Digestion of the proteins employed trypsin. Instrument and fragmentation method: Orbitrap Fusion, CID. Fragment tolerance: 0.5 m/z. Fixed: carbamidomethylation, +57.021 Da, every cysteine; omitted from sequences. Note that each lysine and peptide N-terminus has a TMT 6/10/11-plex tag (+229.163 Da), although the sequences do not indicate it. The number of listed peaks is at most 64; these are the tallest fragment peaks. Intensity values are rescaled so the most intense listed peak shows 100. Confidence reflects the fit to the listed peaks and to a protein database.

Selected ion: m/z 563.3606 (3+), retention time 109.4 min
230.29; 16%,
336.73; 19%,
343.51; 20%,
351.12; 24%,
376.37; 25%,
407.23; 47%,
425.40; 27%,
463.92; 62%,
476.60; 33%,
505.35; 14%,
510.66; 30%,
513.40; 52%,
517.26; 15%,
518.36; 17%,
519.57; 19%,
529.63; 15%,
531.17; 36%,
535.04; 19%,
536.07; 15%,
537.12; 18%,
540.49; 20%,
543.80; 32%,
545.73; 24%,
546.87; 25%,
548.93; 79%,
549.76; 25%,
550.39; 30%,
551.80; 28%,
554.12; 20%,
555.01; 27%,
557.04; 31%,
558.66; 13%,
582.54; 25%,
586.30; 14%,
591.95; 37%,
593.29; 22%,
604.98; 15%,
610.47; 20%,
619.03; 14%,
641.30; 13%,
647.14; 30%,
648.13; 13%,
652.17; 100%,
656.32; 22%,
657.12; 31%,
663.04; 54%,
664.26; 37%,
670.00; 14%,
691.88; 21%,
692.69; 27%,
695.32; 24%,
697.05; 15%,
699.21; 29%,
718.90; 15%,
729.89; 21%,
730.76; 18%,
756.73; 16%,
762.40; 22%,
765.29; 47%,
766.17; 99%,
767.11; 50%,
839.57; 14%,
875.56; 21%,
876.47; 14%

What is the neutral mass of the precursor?
1687.060 Da, calculated as (m/z − 1.00728) × 3.

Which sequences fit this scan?
KLIIVASQAMR (confidence 99%)

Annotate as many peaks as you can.
548.93 b6++ | 463.92 b4++ | 513.40 b5++ | 407.23 b3++ | 762.40 y7 | 875.56 y8 | 691.88 b9++ | 505.35 y4 | 876.47 y8 iso1

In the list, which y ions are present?
y4, y7 and y8.

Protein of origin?
General transcription factor 3C polypeptide 1 (GTF3C1, Q12789), residues 148 to 158.

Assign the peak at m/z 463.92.
The ion observed at m/z 463.92 is b4++. It represents the first 4 residues (KLII), charge 2+.